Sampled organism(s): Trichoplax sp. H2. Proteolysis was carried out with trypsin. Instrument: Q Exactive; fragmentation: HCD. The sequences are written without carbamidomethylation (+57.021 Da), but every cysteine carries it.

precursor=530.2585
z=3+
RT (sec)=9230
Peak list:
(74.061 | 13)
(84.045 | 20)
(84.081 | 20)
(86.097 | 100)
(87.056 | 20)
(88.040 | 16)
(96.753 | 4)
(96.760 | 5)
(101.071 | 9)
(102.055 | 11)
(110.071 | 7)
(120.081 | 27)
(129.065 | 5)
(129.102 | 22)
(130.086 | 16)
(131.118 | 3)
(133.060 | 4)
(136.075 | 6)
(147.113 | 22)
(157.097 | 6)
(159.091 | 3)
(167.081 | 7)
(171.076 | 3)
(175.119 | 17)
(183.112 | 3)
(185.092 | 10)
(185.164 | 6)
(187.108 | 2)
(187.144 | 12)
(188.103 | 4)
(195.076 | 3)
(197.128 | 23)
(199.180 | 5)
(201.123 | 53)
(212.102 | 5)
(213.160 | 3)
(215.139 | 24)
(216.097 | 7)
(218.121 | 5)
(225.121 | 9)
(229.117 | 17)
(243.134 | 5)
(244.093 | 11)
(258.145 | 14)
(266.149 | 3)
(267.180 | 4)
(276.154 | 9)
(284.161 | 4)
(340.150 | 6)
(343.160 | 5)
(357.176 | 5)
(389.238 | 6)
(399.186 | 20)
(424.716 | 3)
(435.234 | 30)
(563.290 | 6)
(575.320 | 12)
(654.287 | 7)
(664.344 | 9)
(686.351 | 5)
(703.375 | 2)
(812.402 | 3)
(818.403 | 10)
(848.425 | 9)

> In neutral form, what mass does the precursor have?
Result 1587.754 Da; calc: (m/z − 1.00728) × 3.

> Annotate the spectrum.
74.061	Imm-T
84.045	Imm-Q-NH3
86.097	Imm-L/I
87.056	Imm-N
88.040	a1
101.071	Imm-Q
136.075	Imm-Y
175.119	y1
201.123	a2
218.121	y3++
229.117	b2
266.149	internal PSV-H2O
284.161	internal PSV
343.160	b3
399.186	internal PSVD
424.716	y7++
435.234	y3
563.290	y4
664.344	y5
848.425	y7

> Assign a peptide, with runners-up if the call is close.
DLNPSVDPSTQPYR
Certainty: 99%

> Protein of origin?
Aminopeptidase (TRIADDRAFT_63531, B3RHX6, Trichoplax adhaerens), residues 598 to 611.